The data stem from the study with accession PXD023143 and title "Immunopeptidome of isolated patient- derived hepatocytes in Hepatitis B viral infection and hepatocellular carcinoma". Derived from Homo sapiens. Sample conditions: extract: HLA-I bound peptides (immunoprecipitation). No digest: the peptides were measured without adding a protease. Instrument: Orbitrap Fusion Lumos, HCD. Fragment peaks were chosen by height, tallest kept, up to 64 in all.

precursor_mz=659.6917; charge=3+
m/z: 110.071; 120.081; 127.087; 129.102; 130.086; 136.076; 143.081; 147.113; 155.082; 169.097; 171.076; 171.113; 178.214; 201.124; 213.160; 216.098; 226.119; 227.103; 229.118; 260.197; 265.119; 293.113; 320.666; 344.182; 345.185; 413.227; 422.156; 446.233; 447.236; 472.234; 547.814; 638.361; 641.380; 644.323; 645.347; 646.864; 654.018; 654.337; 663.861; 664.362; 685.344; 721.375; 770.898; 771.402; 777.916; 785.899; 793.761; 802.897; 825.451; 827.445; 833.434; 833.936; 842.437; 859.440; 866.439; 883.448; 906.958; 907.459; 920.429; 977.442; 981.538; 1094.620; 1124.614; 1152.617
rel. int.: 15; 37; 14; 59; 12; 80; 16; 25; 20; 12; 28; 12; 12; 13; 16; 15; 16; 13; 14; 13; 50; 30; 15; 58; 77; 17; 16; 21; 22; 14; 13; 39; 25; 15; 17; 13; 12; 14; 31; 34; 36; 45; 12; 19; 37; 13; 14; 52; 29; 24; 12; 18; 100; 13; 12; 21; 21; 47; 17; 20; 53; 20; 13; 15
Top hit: RAPM(+15.99)VNPTLGVHEADLLK
Probability correct: 99%
Also possible: none close
PTMs: oxidation on M4; Chemical formula: C86H145N25O26S; Explained intensity: 30%; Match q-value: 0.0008; From protein: NAD(P) transhydrogenase, mitochondrial (NNT, Q13423); Location: 129-146; Neutral mass: 1976.053 Da; Residues the ladder does not order: R1-M4, V5-N6, P7-T8, G10-V11, E13-D15
Peak identities:
immonium H 110.071
y1-H2O 129.102
y1-NH3 130.086
y1 147.113
y2 260.197
y7++ 413.227
b4 472.234
y10++ 547.814
parent-CH4SO+++ 638.361
b12++ 645.347
y12++ 646.864
parent-NH3+++ 654.018
b6 685.344
b15++ 802.897
y7 825.451
b16++ 859.440
b8 883.448
y9 981.538
y10 1094.620
b11 1152.617